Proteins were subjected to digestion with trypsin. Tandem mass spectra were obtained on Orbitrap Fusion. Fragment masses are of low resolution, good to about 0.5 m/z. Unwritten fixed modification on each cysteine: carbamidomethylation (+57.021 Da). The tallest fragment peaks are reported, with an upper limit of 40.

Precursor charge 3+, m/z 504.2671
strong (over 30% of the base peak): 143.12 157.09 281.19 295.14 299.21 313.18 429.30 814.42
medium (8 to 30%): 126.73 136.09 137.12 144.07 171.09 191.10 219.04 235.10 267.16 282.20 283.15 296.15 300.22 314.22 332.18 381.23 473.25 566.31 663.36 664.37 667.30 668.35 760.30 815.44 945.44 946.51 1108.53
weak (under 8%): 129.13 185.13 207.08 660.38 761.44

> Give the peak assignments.
  429.30 y4
  667.30 y6 +TH
  814.42 y7 +F
  1108.53 y9 +YM
  185.13 b2 +AL
  129.13 y1-18
  157.09 a2
  332.18 y3 or b3
  473.25 y8^2+ or b8^2+
  566.31 y5 or b5
  945.44 y8 or b8
  136.09 imm(Y)
  668.35 y6 13C
  815.44 y7 13C

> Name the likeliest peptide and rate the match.
- ALFAYMFTHPGKK	almost certain

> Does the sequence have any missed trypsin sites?
1 left uncut: after K12.